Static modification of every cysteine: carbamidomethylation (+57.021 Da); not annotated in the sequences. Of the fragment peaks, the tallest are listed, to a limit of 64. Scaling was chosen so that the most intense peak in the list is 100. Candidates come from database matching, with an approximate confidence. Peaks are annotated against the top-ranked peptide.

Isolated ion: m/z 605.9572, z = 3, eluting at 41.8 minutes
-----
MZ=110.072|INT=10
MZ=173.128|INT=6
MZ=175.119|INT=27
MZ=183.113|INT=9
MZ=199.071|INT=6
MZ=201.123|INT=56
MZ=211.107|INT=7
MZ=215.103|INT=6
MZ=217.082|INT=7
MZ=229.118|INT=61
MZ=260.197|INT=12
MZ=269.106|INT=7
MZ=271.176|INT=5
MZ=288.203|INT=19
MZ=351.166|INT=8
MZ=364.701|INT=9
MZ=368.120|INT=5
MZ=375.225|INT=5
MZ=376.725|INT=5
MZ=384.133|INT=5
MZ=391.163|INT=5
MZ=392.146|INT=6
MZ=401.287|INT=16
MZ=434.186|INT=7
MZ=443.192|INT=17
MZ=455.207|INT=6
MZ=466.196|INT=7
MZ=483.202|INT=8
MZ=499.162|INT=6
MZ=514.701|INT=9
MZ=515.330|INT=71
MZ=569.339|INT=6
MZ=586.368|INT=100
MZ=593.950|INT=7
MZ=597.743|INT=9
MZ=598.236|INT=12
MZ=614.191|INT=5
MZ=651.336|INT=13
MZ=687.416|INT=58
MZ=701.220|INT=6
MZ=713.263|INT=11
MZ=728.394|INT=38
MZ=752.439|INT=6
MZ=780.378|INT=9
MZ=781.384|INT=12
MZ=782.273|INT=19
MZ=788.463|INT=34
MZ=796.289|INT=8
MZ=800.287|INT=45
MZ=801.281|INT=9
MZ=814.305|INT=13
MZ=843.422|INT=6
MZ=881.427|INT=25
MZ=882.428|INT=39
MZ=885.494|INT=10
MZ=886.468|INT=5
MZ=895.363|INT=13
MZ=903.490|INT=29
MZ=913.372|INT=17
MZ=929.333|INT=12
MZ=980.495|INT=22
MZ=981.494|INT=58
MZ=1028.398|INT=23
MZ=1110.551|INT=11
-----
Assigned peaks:
y1	175.119
y2	288.203
y3	401.287
y4	515.330
y5	586.368
y6	687.416
y7	788.463
y8	903.490
b2	215.103
b4	483.202
b6	713.263
b7	800.287
b8	913.372
b9	1028.398
b9++	514.701
y2-NH3	271.176
y5-NH3	569.339
y8-NH3	886.468
b7-H2O	782.273
b8-H2O	895.363
a4	455.207
int. SL-CO	173.128
int. SL-H2O	183.113
int. N(deam)T-H2O	199.071
int. SL	201.123
int. N(deam)T	217.082
int. LN(deam)	229.118
int. MH	269.106
int. HDD	368.120
int. DMH	384.133
int. DMHD	499.162
immonium H	110.072
Peptide matches:
1) VDMHDDSLN(deam)TTANLIR, firm
Modified residues: deamidation on N9
Precursor mass error: +1.6 ppm
Share of listed intensity explained: 63%
Species: Homo sapiens
Precursor neutral mass: 1814.850 Da
Residues whose order the peaks leave open: V1-D2, M3-H4

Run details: Sampled organism(s): Homo sapiens. The enzyme used for digestion was trypsin. Fragmentation technique: HCD.